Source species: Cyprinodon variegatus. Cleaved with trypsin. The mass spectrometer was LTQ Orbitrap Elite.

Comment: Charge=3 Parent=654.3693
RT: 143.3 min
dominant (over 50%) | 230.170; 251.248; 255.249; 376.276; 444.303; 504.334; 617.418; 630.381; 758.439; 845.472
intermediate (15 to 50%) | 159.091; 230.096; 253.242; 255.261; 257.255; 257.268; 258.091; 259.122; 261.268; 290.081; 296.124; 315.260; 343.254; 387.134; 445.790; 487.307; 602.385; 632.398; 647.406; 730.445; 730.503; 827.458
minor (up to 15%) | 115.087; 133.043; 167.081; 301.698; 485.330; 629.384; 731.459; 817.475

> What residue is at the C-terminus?
Lysine, symbol K.

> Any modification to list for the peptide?
Yes: a TMT 6/10/11-plex tag on the N-terminus, carbamidomethylation on C7 and a TMT 6/10/11-plex tag on K12.

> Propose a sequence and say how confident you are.
[+229.1629]-ITWQSPC[+57.0215]EILQK[+229.1629], 0.99

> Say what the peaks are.
mz,ion
504.334,y(2)
758.439,b(4)
630.381,b(3)
230.170,whole tag
376.276,y(1)
617.418,y(3)
845.472,b(5)
444.303,b(2)
258.091,int PC[+57.0215]
343.254,b(1)
387.134,int PC[+57.0215]E
230.096,int PC[+57.0215]-CO
827.458,b(5)-H2O
602.385,a(3)
730.445,a(4)
315.260,a(1)
730.503,y(4)
159.091,imm. W
487.307,y(2)-NH3
290.081,int C[+57.0215]E
817.475,a(5)
133.043,imm. C(cam)